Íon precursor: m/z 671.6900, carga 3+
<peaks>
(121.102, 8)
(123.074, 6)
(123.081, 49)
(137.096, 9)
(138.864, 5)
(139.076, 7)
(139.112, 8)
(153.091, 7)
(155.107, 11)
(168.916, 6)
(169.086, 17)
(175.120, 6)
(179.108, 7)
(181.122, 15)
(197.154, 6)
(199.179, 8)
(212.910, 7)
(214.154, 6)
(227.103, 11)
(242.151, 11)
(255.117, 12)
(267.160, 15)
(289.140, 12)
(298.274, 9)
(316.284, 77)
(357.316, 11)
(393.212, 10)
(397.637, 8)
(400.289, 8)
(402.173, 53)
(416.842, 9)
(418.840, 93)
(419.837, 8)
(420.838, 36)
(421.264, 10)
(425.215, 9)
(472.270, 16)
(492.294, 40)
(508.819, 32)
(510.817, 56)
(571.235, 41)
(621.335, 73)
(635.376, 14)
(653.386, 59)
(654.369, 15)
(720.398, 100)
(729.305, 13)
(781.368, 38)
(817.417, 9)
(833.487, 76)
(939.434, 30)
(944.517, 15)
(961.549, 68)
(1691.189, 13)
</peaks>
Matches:
#1 ASPESQEPLIQLVQ(deam)AFVR (prob. 0.99)
Mods: deamidation on Q14; Chemical formula: C90H145N23O29; Calculated monoisotopic mass: 2012.0579 Da; Intensity explained: 35%; Backbone bonds with an ion: 8 of 17; Observed mass: 2012.048 Da; Residues whose order the peaks leave open: A1-E7, P8-L9, A15-V17
Interpreted peaks: y1 175.12, y4 492.29, internal PESQE 571.24, y5 621.34, y6 720.40, b7 729.31, y7 833.49, b9 939.43, y8-NH3 944.52, y8 961.55

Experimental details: The material is from Homo sapiens. Sample details: run type: fraction series; strain: HEK293; material: cells; fraction: 09. For digestion, trypsin was used. Spectra were acquired by HCD fragmentation.